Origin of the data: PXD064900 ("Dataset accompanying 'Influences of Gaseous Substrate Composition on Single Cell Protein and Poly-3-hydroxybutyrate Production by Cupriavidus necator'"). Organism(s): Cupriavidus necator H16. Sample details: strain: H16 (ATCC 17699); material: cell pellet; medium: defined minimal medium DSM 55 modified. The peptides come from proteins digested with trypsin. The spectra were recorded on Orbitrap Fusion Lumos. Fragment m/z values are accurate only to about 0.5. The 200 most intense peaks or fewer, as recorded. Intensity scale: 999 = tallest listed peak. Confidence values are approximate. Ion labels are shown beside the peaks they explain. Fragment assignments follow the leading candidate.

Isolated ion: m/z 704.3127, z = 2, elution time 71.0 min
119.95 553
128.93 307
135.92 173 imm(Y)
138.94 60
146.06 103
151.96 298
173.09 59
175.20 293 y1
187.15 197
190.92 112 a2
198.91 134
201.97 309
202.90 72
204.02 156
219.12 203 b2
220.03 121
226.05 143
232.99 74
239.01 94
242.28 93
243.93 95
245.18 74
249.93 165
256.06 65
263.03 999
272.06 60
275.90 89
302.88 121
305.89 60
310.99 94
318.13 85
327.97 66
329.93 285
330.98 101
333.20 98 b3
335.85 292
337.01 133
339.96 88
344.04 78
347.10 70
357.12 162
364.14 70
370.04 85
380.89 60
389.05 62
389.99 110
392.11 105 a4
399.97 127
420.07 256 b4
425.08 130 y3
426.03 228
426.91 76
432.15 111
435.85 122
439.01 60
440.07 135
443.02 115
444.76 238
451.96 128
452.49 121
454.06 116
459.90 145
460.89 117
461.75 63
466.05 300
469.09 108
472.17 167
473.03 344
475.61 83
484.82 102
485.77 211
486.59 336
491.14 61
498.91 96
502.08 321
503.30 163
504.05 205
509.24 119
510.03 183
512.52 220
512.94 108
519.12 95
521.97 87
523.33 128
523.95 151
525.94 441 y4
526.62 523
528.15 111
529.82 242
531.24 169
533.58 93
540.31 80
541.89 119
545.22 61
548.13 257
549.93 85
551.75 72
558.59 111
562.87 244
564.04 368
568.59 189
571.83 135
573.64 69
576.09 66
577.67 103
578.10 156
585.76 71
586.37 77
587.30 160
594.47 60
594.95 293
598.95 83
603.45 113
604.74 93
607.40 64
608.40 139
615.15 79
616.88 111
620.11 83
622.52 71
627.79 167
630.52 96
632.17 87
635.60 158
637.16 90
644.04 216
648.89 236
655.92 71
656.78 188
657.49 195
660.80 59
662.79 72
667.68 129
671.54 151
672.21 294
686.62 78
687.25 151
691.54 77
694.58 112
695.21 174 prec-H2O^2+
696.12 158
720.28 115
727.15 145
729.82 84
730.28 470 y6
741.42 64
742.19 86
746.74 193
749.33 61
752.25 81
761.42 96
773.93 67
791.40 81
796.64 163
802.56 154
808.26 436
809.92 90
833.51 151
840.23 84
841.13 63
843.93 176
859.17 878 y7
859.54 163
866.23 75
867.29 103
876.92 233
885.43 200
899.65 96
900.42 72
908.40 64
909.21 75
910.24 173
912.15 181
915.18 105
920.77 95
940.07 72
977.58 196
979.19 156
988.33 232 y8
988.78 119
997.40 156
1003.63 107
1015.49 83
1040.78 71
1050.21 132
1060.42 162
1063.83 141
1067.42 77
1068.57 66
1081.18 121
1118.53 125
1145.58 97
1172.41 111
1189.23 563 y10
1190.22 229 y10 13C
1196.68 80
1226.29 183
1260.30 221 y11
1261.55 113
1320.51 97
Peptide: FANSEEGFTYSR [confident, 99%]
Mods: none; Formula: C62H86N16O22; Theoretical neutral mass: 1406.6103 Da; Explained intensity: 15%; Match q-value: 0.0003; From protein: O-succinylhomoserine sulfhydrylase (metB, Q0K8I3); Location: 51-62; Precursor neutral mass: 1406.611 Da; Stretches of unproven order: G7-F8, Y10-S11